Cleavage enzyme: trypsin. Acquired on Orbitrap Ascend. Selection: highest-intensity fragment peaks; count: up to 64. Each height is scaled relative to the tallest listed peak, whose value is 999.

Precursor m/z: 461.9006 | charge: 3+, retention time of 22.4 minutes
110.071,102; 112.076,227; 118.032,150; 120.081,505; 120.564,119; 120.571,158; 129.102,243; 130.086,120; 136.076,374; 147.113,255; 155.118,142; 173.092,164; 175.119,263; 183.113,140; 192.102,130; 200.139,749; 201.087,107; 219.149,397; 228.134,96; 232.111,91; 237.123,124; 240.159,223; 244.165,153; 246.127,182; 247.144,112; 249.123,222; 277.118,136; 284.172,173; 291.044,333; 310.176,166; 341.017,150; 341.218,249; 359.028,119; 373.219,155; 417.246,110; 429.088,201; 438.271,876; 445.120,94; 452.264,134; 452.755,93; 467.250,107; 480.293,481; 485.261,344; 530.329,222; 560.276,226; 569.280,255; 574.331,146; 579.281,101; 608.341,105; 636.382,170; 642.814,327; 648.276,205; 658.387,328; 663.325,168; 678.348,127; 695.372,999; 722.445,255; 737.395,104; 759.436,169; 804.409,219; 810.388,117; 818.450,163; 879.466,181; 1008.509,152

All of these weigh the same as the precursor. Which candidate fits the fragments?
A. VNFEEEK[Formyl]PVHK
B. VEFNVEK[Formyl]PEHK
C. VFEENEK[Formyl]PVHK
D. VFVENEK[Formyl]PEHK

C (VFEENEK[Formyl]PVHK). b and y ions matched to peaks: 5 for A, 4 for B, 9 for C and 5 for D.

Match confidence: 0.90
Marked peaks: y1+ +K = 147.113 | y2+ +H = 284.172 | y4+ +PV = 480.293 | y5+ +K[Formyl] = 636.382 | y7+ +NE = 879.466 | y8+ +E = 1008.509 | y9++ +E = 569.280 | y10++ +F = 642.814 | b2+ +VF = 247.144 | y1-H2O+ = 129.102 | y1-NH3+ = 130.086 | y9-H2O++ = 560.276 | a2+ = 219.149 | immonium H = 110.071 | immonium F = 120.081